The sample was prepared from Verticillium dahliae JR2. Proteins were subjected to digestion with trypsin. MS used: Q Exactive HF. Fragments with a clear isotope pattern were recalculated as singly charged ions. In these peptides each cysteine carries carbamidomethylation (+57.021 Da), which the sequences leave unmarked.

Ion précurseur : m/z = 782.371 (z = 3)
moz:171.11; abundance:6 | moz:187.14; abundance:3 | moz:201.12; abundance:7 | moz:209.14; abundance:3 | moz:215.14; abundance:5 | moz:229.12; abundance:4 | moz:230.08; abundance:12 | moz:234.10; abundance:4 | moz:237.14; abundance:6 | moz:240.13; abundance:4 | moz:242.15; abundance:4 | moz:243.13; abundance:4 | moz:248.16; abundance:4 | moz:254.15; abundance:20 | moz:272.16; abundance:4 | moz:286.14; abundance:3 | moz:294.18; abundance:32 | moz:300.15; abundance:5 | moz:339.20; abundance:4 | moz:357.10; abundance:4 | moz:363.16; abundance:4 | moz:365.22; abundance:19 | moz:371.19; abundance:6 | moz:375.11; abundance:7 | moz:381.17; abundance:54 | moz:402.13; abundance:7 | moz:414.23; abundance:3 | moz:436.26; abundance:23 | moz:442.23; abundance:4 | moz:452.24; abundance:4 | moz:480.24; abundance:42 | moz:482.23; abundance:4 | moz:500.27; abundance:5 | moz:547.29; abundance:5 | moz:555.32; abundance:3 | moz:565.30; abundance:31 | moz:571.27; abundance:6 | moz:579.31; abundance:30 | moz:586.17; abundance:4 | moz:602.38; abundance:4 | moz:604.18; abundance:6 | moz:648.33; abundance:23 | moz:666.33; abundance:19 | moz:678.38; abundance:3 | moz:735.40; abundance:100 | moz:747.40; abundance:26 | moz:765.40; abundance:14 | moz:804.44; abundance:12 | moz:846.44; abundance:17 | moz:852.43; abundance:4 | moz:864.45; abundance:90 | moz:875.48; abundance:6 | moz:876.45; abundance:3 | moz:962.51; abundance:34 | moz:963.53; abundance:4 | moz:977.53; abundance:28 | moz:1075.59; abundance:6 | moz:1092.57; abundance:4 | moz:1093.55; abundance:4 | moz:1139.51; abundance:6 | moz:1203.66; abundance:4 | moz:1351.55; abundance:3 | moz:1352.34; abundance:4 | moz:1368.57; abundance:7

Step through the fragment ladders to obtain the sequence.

With a charge of 3+, the precursor at m/z 782.371 amounts to 2344.091 Da as a neutral molecule.

With water plus a proton (19.018) as the starting point, the y ladder from the C-terminus reads:
y2 294.18: +275.16 = a gap (could be F + K, in either order)
y3 365.22: +71.04 = A
y4 436.26: +71.04 = A
y5 565.30: +129.04 = E
y6 678.38: +113.08 = L/I
y7 735.40: +57.02 = G
y8 864.45: +129.05 = E
y9 977.53: +113.08 = L/I
y10 1092.57: +115.04 = D
Taking the last y ion from MH+ leaves 1252.53 = a gap that this step does not resolve

Reading the b ions from the N-terminus, with a proton (1.007) as the start:
b(n) 381.17: +380.16 = a gap that this step does not resolve
b(n) 480.24: +99.07 = V
b(n) 579.31: +99.07 = V
b(n) 666.33: +87.02 = S
b(n) 765.40: +99.07 = V
b(n) 852.43: +87.03 = S
b(n) 1139.51: +287.08 = a gap that this step does not resolve
b(n) 1368.57: +229.06 = a gap (could be D + N, in either order)

Between the cleavages of b 1139.51 and y 1092.57, by the precursor mass: 114.03 = N

Partial sequence: <gap 380.16>VVSVS<gap 287.08>NDLEGLEAA<gap 275.16>. L is written for L/I.

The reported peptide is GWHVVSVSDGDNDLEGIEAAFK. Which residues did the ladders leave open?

GWH weighs 380.160, for the gap of 380.16.
DGD weighs 287.075, for the gap of 287.08.
FK weighs 275.163, for the gap of 275.16.
Whole peptide: calculated 2344.097 Da, measured 2344.091.

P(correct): 99%
Fragment matches: int(GI) 171.11, int(DL-CO) 201.12, int(HV-CO) 209.14, int(LE-CO) 215.14, int(DL) 229.12, int(DN) 230.08, int(HV) 237.14, int(LE) 243.13, y2 294.18, int(LEG) 300.15, b3-H2O 363.16, y3 365.22, int(SDGD) 375.11, b3 381.17, int(DGDN) 402.13, y4 436.26, a4 452.24, b4 480.24, y5-H2O 547.29, y5 565.30, b5 579.31, b6-H2O 648.33, b6 666.33, y6 678.38, y7 735.40, b7-H2O 747.40, b7 765.40, y8-H2O 846.44, b8 852.43, y8 864.45, y9 977.53, y10 1092.57, b11 1139.51, b13-NH3 1351.55, b13 1368.57